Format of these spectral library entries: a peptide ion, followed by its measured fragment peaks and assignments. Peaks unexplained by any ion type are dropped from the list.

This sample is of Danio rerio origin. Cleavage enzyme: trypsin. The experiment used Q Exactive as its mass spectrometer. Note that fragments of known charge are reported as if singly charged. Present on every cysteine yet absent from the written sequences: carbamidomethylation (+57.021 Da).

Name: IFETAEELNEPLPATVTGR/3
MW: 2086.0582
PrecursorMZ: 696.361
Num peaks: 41
102.055 8 immonium E
120.081 6 immonium F
141.102 4 PA-28 internal
169.097 5 PA internal
173.093 1 TA internal
175.119 1 y1
183.149 9 PL-28 internal
201.087 2 AE internal
211.143 2 PL internal
216.097 1 NE-28 internal
226.082 3 NE-18 internal
228.134 3 LN internal
233.165 9 a2
243.134 1 EL internal
244.093 6 NE internal
261.159 6 b2
270.145 3 PAT internal
277.118 2 FE internal
316.161 1 y3-17
330.130 2 AEE internal
333.188 3 y3
357.177 1 ELN internal
390.201 1 b3
432.256 2 y4
533.303 14 y5
544.271 2 b5-18
586.323 1 y6-18
604.340 9 y6
673.312 2 b6-18
683.381 7 y7-18
684.361 2 y7-17
691.328 3 b6
701.393 100 y7
802.361 2 b7-18
814.478 2 y8
820.368 7 b7
911.529 36 y9
1040.573 1 y10
1047.490 2 b9
1154.608 1 y11
1176.531 5 b10
Probability: 0.99

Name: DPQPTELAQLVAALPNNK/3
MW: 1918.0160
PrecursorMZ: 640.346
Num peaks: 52
101.071 18 immonium Q
102.055 1 immonium E
129.102 7 y1-18
130.086 3 y1-17
143.118 4 VA-28 internal
147.113 5 y1
157.133 3 LA-28 internal
171.113 5 VA internal
183.149 2 LP-28 internal
185.092 3 a2
185.128 2 LA internal
185.165 4 LV-28 internal
200.102 7 AQ internal
211.144 2 LP internal
212.103 7 PN internal
213.087 1 b2
213.160 4 LV internal
214.156 1 QL-28 internal
226.118 7 PQ internal
242.150 4 QL internal
244.128 1 y2-17
256.165 2 AAL internal
261.156 12 y2
284.197 3 LVA internal
313.187 1 LAQ internal
323.134 3 b3-18
326.145 6 PNN internal
328.151 2 PTE internal
341.146 5 b3
358.171 3 y3-17
375.198 4 y3
420.187 1 b4-18
438.198 2 b4
441.236 6 PTEL internal
454.239 3 y4-18
455.224 17 y4-17
472.250 100 y4
512.272 2 PTELA internal
553.264 2 PQPTE internal
568.312 2 y5-17
585.335 17 y5
650.277 2 b6-18
656.371 23 y6
668.283 11 b6
727.409 53 y7
781.370 36 b7
826.479 20 y8
852.409 18 b8
939.553 6 y9
980.463 55 b9
1093.550 28 b10
1192.617 7 b11
Probability: 0.99

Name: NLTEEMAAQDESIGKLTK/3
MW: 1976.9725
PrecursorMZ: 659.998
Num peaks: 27
101.071 13 immonium Q
102.055 21 immonium E
104.053 8 immonium M
129.102 23 y1-18
130.087 13 y1-17
147.113 22 y1
200.139 100 a2
211.108 5 b2-17
228.134 30 b2
248.160 10 y2
311.173 5 b3-18
342.131 7 TEE-18 internal
360.140 14 TEE internal
361.245 11 y3
546.362 17 y5
816.900 4 y15-17(2+)
875.511 6 y8
932.460 5 y17(2+)
990.551 22 y9
1101.583 5 y10-17
1118.620 11 y10
1189.646 25 y11
1260.670 14 y12
1391.726 10 y13
1502.742 6 y14-18
1649.788 10 y15
1750.847 30 y16
Probability: 0.99

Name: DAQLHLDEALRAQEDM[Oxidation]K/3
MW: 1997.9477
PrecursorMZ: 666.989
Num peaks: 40
101.071 51 immonium Q
102.055 6 immonium E
110.072 39 immonium H
129.102 47 y1-18
130.086 12 y1-17
147.113 28 y1
159.076 35 a2
187.071 31 b2
230.150 36 y2-64
294.148 54 y2
297.119 4 b3-18
298.102 4 b3-17
315.130 52 b3
364.233 5 LHL internal
366.177 4 HLD internal
428.213 8 b4
537.277 11 a5
565.274 12 b5
678.352 8 b6
777.361 5 y13-18(2+)
793.379 8 b7
834.406 4 y14-17(2+)
993.472 3 b9
1142.576 9 y10-64
1206.580 12 y10
1262.641 8 b11
1321.604 5 y11
1370.694 20 y12-64
1434.689 36 y12
1461.735 8 b13
1507.748 62 y13-64
1571.746 60 y13
1590.774 17 b14
1620.836 20 y14-64
1684.825 29 y14
1687.793 15 b15-18
1705.808 85 b15
1795.867 22 y15-17
1819.924 5 y16-64
1998.950 100 parent
Probability: 0.99

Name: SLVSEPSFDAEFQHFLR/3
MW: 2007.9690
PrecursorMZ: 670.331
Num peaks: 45
101.071 3 immonium Q
102.055 6 immonium E
110.071 4 immonium H
120.081 23 immonium F
157.097 6 PS-28 internal
159.113 3 VS-28 internal
167.081 5 PS-18 internal
169.097 4 VS-18 internal
173.128 89 a2
175.119 13 y1
185.092 12 PS internal
185.165 2 LV-28 internal
187.107 5 VS internal
189.087 5 SE-28 internal
199.072 4 SE-18 internal
201.087 2 AE internal
201.123 62 b2
207.113 6 SF-28 internal
213.159 2 LV internal
217.081 7 SE internal
235.108 3 SF internal
288.203 6 y2
300.193 8 b3
350.134 3 SFD internal
369.216 2 b4-18
435.272 8 y3
447.187 12 PSFD internal
488.752 2 y7(2+)
518.225 3 PSFDA internal
572.329 15 y4
655.318 10 y10(2+)
700.390 8 y5
738.351 2 y12-18(2+)
738.845 4 y12-17(2+)
847.455 17 y6
976.504 13 y7
1047.537 26 y8
1162.559 24 y9
1309.623 11 y10
1378.642 2 y11-18
1396.661 21 y11
1493.714 100 y12
1604.738 9 y13-18
1709.778 5 y14
1808.842 3 y15
Probability: 0.99

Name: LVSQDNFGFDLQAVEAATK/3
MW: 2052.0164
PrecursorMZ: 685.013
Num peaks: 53
101.072 21 immonium Q
102.056 3 immonium E
120.081 100 immonium F
129.102 24 y1-18
130.087 13 y1-17
143.118 7 AV-28 internal
147.113 26 y1
155.081 3 AT-18 internal
171.113 12 AV internal
173.092 4 AT internal
177.102 7 FG-28 internal
185.165 41 a2
200.102 4 QA internal
201.086 4 EA internal
201.123 27 DL-28 internal
205.098 12 FG internal
213.159 20 b2
216.098 9 SQ internal
229.117 13 DL internal
230.077 7 DN internal
230.150 4 y2-18
242.149 9 LQ internal
248.161 19 y2
263.103 10 FD internal
300.155 11 AVE internal
300.189 5 b3
319.138 3 NFG internal
319.197 14 y3
320.124 12 GFD internal
331.125 6 SQD internal
357.178 5 DLQ internal
371.192 7 AVEA internal
390.235 30 y4
430.192 4 VSQD internal
467.190 3 FGFD internal
501.267 7 y5-18
519.278 32 y5
543.277 6 b5
618.346 38 y6
657.317 8 b6
689.381 89 y7
787.360 4 b7-17
799.429 27 y8-18
800.417 25 y8-17
804.383 6 b7
817.442 31 y8
844.381 5 b8-17
861.409 9 b8
930.534 24 y9
1045.538 11 y10
1106.465 3 b10-17
1123.491 20 b10
1249.635 3 y12
Probability: 0.99